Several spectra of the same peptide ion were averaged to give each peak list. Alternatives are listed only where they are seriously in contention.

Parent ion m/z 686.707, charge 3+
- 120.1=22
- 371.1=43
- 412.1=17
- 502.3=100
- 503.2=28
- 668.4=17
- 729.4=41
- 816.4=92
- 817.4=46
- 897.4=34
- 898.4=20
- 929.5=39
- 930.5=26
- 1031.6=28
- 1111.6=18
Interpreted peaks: 502.3 -> y6 | 729.4 -> y8 | 816.4 -> y9 | 929.5 -> y10 | 897.4 -> b10-H2O | 1111.6 -> b12-H2O | 503.2 -> y6 isotope | 817.4 -> y9 isotope | 898.4 -> b10-H2O isotope | 930.5 -> y10 isotope
Hits:
* LSAADIEGGTITLSNIGAIGGK: tentative, 60%

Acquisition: In terms of species, the sample is from Zea mays. Precursor fragmentation: HCD. Fragments were measured at unit resolution, so match them within 0.5 m/z.